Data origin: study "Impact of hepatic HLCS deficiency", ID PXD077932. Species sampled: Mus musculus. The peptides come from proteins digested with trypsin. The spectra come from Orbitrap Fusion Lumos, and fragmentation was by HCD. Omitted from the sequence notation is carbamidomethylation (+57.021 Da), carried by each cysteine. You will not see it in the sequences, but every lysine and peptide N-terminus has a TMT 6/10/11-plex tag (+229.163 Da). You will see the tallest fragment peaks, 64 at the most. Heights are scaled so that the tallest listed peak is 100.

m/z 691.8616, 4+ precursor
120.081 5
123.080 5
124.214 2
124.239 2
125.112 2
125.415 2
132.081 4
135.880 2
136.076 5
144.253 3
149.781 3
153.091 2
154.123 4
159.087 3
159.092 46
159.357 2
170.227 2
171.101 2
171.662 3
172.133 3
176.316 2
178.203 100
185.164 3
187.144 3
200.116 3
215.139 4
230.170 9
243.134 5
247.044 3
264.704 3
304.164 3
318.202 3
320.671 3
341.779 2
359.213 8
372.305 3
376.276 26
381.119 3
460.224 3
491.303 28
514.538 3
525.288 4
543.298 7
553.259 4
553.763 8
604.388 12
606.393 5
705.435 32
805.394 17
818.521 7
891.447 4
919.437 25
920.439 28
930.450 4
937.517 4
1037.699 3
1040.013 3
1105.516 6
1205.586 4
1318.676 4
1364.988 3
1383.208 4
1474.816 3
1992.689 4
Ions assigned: [(376.28, "y1 +K"), (491.30, "y2 +D"), (604.39, "y3 +L"), (705.44, "y4 +T"), (818.52, "y5 +L"), (359.21, "b1 +E"), (543.30, "b3 +PS"), (805.39, "b5 +FD"), (919.44, "b6 +N"), (1105.52, "b7 +W"), (525.29, "b3-H2O"), (891.45, "a6"), (187.14, "int. LT-CO"), (215.14, "int. LT"), (243.13, "int. IE"), (120.08, "imm. F"), (159.09, "imm. W"), (230.17, "intact tag"), (920.44, "b6 iso1")]
Best candidate: EPSFDNWVIEEANWLTLDK
Posterior probability: 0.99
Elemental formula: C122[13C]8H192N26[15N]2O38
Mass error: +0.4 ppm
Intensity explained: 54%
Bonds covered: 10 of 18
Protein: Glycine N-methyltransferase (Gnmt, Q9QXF8)
Organism: Mus musculus
Observed mass: 2763.417 Da